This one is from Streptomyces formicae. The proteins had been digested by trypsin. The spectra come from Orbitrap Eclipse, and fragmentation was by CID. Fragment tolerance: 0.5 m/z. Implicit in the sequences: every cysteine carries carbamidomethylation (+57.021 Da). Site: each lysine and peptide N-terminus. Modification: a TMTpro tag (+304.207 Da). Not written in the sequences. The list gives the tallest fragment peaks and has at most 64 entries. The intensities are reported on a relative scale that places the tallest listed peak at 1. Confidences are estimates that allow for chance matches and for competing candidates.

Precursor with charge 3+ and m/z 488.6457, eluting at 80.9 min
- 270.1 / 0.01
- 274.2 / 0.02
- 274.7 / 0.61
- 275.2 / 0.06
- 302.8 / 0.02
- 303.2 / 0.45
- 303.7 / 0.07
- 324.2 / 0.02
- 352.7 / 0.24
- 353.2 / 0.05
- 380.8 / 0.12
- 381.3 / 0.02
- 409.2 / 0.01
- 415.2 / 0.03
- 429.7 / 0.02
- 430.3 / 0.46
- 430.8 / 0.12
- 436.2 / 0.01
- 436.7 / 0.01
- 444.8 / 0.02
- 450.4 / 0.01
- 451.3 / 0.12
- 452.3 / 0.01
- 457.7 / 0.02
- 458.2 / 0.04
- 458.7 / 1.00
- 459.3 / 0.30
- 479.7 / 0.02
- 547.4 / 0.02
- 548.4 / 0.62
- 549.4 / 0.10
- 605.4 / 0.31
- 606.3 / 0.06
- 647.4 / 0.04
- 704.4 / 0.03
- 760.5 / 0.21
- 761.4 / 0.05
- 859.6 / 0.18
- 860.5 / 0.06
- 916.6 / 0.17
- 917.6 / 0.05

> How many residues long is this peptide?
Residues: 8.

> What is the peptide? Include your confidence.
  VGWIVGPK (confidence 0.99)

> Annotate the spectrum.
* 451.3 = y1+
* 548.4 = y2+
* 274.7 = y2++
* 605.4 = y3+
* 303.2 = y3++
* 704.4 = y4+
* 352.7 = y4++
* 647.4 = b3+
* 760.5 = b4+
* 380.8 = b4++
* 859.6 = b5+
* 430.3 = b5++
* 916.6 = b6+
* 458.7 = b6++
* 452.3 = y1+ M+1
* 549.4 = y2+ M+1
* 606.3 = y3+ M+1
* 761.4 = b4+ M+1
* 860.5 = b5+ M+1
* 917.6 = b6+ M+1